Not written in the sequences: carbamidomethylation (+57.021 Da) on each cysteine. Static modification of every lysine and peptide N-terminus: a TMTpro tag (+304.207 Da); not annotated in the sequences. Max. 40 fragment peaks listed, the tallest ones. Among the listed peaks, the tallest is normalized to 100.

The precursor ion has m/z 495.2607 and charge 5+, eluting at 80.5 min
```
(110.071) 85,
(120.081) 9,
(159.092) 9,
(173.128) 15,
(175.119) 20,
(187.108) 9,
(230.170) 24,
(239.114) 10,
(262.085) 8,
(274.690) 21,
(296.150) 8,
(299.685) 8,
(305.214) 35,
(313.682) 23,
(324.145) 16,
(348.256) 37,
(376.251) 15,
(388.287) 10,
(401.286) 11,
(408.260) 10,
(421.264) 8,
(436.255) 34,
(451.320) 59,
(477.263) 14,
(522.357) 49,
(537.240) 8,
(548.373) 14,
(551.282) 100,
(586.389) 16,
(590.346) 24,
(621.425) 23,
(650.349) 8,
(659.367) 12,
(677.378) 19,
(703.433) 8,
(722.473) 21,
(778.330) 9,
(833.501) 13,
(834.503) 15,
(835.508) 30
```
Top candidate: MDVCETHLHWHTVAK
Probability: 99%
Modified residues: only the fixed ones
Elemental formula: C97[13C]14H172N26[15N]4O29S2
Monoisotopic mass: 2471.2699 Da
Precursor error: -1.1 ppm
Explained intensity: 55%
Cleavages seen: 7 of 14
Source protein: Amyloid-beta precursor protein (APP, P05067)
Protein positions: 141-155
Taxon: Homo sapiens
Residues the ladder does not order: C4-H11
Fragment matches: H immonium at 110.071, W immonium at 159.092, internal TH at 239.114, internal HW-28 at 296.150, tag ion at 305.214, internal HW at 324.145, a1 at 408.260, y5-18^2 at 421.264, b1 at 436.255, y1 at 451.320, y2 at 522.357, b2 at 551.282, y3 at 621.425, b3 at 650.349, y4 at 722.473

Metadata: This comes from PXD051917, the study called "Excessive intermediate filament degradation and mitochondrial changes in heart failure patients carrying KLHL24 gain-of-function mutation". Sampled organism(s): Homo sapiens. Protein digestion was performed with trypsin. Setup: Orbitrap Exploris 480, HCD.